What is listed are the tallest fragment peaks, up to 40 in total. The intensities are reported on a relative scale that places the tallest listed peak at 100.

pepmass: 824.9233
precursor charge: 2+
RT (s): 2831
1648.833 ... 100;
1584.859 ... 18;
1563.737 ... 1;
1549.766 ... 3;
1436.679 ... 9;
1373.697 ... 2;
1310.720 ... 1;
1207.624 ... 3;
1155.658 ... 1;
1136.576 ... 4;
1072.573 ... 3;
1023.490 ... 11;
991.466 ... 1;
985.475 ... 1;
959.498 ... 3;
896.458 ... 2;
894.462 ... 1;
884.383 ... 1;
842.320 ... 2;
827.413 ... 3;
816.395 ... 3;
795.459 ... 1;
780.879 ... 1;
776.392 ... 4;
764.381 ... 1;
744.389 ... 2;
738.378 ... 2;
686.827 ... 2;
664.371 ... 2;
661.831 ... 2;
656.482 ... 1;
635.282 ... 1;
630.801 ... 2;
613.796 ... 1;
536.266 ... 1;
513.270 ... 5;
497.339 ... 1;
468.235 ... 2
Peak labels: 536.266 = y4, 664.371 = y5 +K, 894.462 = y7 +TE, 1023.490 = y8 +E, 1136.576 = y9 +I, 1207.624 = y10 +A, 1436.679 = y12 +DN, 1549.766 = y13 +L, 513.270 = b5, 985.475 = b9, 630.801 = b11++ +KM(ox), 1373.697 = b12 +I, 776.392 = y6-NH3, 959.498 = y8-CH4SO, 1072.573 = y9-CH4SO, 738.378 = b7-NH3, 816.395 = prec-NH3++, 1648.833 = prec
Sequence: VLDNAIETEKM(ox)IEK
Certainty: near certain, 99%
Mods: oxidation on M11
Calculated monoisotopic mass: 1647.8389 Da
Mass error: -4.2 ppm
Share of listed intensity explained: 77%
Cleavages seen: 10 of 13
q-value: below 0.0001
Protein's organism: Homo sapiens
Measured neutral mass: 1647.832 Da
Stretches of unproven order: D3-N4, T8-E9, E13-K14

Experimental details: Organism(s): Homo sapiens. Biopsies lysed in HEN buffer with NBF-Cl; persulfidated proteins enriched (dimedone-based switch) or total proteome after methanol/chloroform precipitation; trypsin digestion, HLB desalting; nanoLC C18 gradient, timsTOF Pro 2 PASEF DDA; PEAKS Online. Sample details: material: esophageal biopsy. Digested with trypsin. Data acquired on timsTOF Pro 2.